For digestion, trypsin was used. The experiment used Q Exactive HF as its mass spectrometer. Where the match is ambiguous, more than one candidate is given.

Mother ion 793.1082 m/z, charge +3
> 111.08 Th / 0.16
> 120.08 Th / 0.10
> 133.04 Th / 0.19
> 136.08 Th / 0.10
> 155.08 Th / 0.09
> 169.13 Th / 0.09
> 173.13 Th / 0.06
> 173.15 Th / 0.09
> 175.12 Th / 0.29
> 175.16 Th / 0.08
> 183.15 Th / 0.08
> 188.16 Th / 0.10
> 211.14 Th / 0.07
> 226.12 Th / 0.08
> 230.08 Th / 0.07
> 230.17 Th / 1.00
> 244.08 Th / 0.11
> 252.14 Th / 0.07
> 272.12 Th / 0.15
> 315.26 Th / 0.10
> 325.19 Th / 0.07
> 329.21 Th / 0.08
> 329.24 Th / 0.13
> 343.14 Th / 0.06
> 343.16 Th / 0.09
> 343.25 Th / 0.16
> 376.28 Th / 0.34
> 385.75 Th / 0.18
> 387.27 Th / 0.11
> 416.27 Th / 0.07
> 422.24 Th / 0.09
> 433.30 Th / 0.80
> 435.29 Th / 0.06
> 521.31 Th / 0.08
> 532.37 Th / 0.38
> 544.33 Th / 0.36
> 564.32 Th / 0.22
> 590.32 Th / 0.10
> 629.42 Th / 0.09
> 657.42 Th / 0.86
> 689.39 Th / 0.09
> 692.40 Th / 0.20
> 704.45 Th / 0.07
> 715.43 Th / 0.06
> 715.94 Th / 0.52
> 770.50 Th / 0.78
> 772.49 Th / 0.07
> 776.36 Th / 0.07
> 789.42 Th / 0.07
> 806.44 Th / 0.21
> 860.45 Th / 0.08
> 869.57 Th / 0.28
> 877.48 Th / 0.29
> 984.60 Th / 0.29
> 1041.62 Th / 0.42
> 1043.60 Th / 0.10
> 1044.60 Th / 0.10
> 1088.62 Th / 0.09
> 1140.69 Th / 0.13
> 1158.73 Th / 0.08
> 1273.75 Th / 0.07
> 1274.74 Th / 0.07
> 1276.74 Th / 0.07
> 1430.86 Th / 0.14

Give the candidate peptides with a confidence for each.
[TMT6plex]-VSQLLVDGVC[Carbamidomethyl]TVANC[Carbamidomethyl]VGK[TMT6plex] (0.99)

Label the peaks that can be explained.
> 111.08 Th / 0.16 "none"
> 120.08 Th / 0.10 "none"
> 133.04 Th / 0.19 "C(cam) immonium"
> 136.08 Th / 0.10 "none"
> 155.08 Th / 0.09 "none"
> 169.13 Th / 0.09 "none"
> 173.13 Th / 0.06 "none"
> 173.15 Th / 0.09 "none"
> 175.12 Th / 0.29 "none"
> 175.16 Th / 0.08 "none"
> 183.15 Th / 0.08 "none"
> 188.16 Th / 0.10 "none"
> 211.14 Th / 0.07 "none"
> 226.12 Th / 0.08 "none"
> 230.08 Th / 0.07 "none"
> 230.17 Th / 1.00 "whole tag"
> 244.08 Th / 0.11 "none"
> 252.14 Th / 0.07 "none"
> 272.12 Th / 0.15 "int(VDG)"
> 315.26 Th / 0.10 "none"
> 325.19 Th / 0.07 "none"
> 329.21 Th / 0.08 "none"
> 329.24 Th / 0.13 "b1+"
> 343.14 Th / 0.06 "none"
> 343.16 Th / 0.09 "none"
> 343.25 Th / 0.16 "none"
> 376.28 Th / 0.34 "y1+"
> 385.75 Th / 0.18 "none"
> 387.27 Th / 0.11 "none"
> 416.27 Th / 0.07 "b2+"
> 422.24 Th / 0.09 "none"
> 433.30 Th / 0.80 "y2+"
> 435.29 Th / 0.06 "none"
> 521.31 Th / 0.08 "none"
> 532.37 Th / 0.38 "y3+"
> 544.33 Th / 0.36 "b3+"
> 564.32 Th / 0.22 "none"
> 590.32 Th / 0.10 "none"
> 629.42 Th / 0.09 "a4+"
> 657.42 Th / 0.86 "b4+"
> 689.39 Th / 0.09 "none"
> 692.40 Th / 0.20 "y4+"
> 704.45 Th / 0.07 "none"
> 715.43 Th / 0.06 "none"
> 715.94 Th / 0.52 "none"
> 770.50 Th / 0.78 "b5+"
> 772.49 Th / 0.07 "none"
> 776.36 Th / 0.07 "none"
> 789.42 Th / 0.07 "y5-NH3+"
> 806.44 Th / 0.21 "y5+"
> 860.45 Th / 0.08 "y6-NH3+"
> 869.57 Th / 0.28 "b6+"
> 877.48 Th / 0.29 "y6+"
> 984.60 Th / 0.29 "b7+"
> 1041.62 Th / 0.42 "b8+"
> 1043.60 Th / 0.10 "none"
> 1044.60 Th / 0.10 "none"
> 1088.62 Th / 0.09 "none"
> 1140.69 Th / 0.13 "b9+"
> 1158.73 Th / 0.08 "none"
> 1273.75 Th / 0.07 "none"
> 1274.74 Th / 0.07 "none"
> 1276.74 Th / 0.07 "none"
> 1430.86 Th / 0.14 "none"

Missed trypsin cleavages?
Missed sites: 0.